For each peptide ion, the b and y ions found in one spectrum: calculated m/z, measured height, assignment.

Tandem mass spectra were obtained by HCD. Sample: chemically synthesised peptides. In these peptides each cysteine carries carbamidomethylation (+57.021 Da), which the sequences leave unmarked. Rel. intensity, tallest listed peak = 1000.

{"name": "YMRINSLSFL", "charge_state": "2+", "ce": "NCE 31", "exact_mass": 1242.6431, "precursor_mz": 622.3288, "mzs": [132.10, 279.17, 295.11, 339.67, 366.20, 383.19, 439.73, 451.21, 479.29, 483.25, 556.78, 564.30, 678.34, 765.37, 878.46, 949.55, 965.49, 1080.59, 1112.56], "intensities": [234, 755, 15, 10, 56, 62, 16, 81, 3, 96, 13, 33, 121, 268, 435, 64, 1000, 12, 243], "ion": ["y1", "y2", "b2", "b5(2+)", "y3", "b6(2+)", "b7(2+)", "b3", "y4", "b8(2+)", "b9(2+)", "b4", "b5", "b6", "b7", "y8", "b8", "y9", "b9"]}

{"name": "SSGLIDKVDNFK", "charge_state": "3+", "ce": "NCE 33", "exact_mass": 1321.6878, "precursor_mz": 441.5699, "mzs": [147.11, 175.07, 232.09, 294.18, 345.18, 375.71, 408.22, 433.22, 489.77, 523.25, 546.31, 574.82, 618.34, 622.32, 750.41, 865.44, 978.53, 1091.61], "intensities": [463, 577, 115, 317, 73, 252, 442, 433, 672, 585, 228, 633, 391, 725, 445, 1000, 371, 13], "ion": ["y1", "b2", "b3", "y2", "b4", "y6(2+)", "y3", "y7(2+)", "y8(2+)", "y4", "y9(2+)", "y10(2+)", "y11(2+)", "y5", "y6", "y7", "y8", "y9"]}

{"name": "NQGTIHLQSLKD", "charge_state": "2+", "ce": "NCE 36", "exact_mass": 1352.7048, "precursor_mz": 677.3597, "mzs": [134.04, 243.11, 262.14, 300.13, 401.18, 462.26, 556.31, 590.31, 651.32, 703.40, 764.40, 840.46, 953.54, 979.50, 1111.61], "intensities": [186, 695, 1000, 209, 223, 208, 110, 198, 322, 414, 226, 418, 174, 146, 572], "ion": ["y1", "b2", "y2", "b3", "b4", "y4", "y10(2+)", "y5", "b6", "y6", "b7", "y7", "y8", "b9", "y10"]}

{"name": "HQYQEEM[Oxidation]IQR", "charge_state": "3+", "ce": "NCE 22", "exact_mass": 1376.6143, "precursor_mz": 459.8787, "mzs": [152.09, 175.12, 208.63, 266.12, 279.13, 282.15, 303.18, 343.65, 346.67, 408.17, 416.26, 429.19, 475.22, 481.69, 538.23, 557.25, 563.30, 686.29, 692.34, 815.33, 821.38, 962.37, 1075.45], "intensities": [8, 308, 78, 223, 286, 191, 651, 188, 140, 149, 858, 476, 22, 221, 27, 684, 1000, 660, 406, 230, 246, 142, 18], "ion": ["y2(2+)", "y1", "y3(2+)", "b2", "b4(2+)", "y4(2+)", "y2", "b5(2+)", "y5(2+)", "b6(2+)", "y3", "b3", "y7(2+)", "b7(2+)", "b8(2+)", "b4", "y4", "b5", "y5", "b6", "y6", "b7", "b8"]}

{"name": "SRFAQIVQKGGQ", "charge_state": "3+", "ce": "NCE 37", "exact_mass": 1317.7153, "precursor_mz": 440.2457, "mzs": [147.08, 195.11, 196.11, 204.10, 231.63, 244.14, 261.12, 295.66, 308.67, 389.21, 391.21, 462.25, 517.27, 590.30, 616.34, 616.35, 703.39, 729.43, 802.46, 930.52], "intensities": [87, 19, 8, 30, 16, 122, 37, 30, 9, 365, 146, 408, 213, 1000, 179, 179, 216, 27, 18, 7], "ion": ["y1", "y4(2+)", "b3(2+)", "y2", "b4(2+)", "b2", "y3", "b5(2+)", "y6(2+)", "y4", "b3", "b4", "y5", "b5", "y6", "y11(2+)", "b6", "y7", "b7", "b8"]}

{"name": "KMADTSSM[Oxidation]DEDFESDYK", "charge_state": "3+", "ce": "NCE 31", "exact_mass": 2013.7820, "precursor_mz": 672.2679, "mzs": [147.11, 260.14, 310.18, 331.18, 394.68, 425.20, 446.21, 492.19, 512.24, 547.25, 614.23, 634.29, 641.28, 721.32, 788.35, 868.35, 903.37, 983.38, 1032.42, 1112.42, 1147.44, 1227.45], "intensities": [275, 41, 849, 148, 45, 157, 245, 39, 546, 204, 51, 259, 612, 278, 657, 185, 1000, 322, 246, 33, 440, 148], "ion": ["y1", "b2", "y2", "b3", "y6(2+)", "y3", "b4", "b9(2+)", "y4", "b5", "b11(2+)", "b6", "y5", "b7", "y6", "b8", "y7", "b9", "y8", "b10", "y9", "b11"]}

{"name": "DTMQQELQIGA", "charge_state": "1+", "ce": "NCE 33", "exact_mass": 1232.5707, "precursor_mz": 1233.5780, "mzs": [147.08, 217.08, 260.16, 348.12, 388.22, 476.18, 604.24, 733.28, 846.37, 974.42, 1087.51], "intensities": [80, 189, 79, 183, 92, 554, 551, 1000, 468, 159, 69], "ion": ["y2", "b2", "y3", "b3", "y4", "b4", "b5", "b6", "b7", "b8", "b9"]}

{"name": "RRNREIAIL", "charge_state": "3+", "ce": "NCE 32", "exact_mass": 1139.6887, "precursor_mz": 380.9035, "mzs": [132.10, 157.11, 245.19, 292.18, 313.21, 356.70, 413.24, 414.75, 427.25, 448.76, 505.30, 825.48, 896.52], "intensities": [345, 21, 36, 280, 14, 133, 427, 10, 81, 1000, 102, 9, 11], "ion": ["y1", "b2(2+)", "y2", "b4(2+)", "b2", "b5(2+)", "b6(2+)", "y7(2+)", "b3", "b7(2+)", "b8(2+)", "b6", "b7"]}

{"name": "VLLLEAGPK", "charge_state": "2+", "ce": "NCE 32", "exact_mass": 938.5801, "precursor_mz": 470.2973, "mzs": [147.11, 213.16, 244.17, 301.19, 307.68, 326.24, 364.22, 372.22, 420.76, 439.33, 501.27, 614.35, 727.43, 840.52], "intensities": [9, 330, 112, 149, 4, 33, 11, 208, 1, 1, 176, 413, 1000, 186], "ion": ["y1", "b2", "y2", "y3", "y6(2+)", "b3", "y7(2+)", "y4", "y8(2+)", "b4", "y5", "y6", "y7", "y8"]}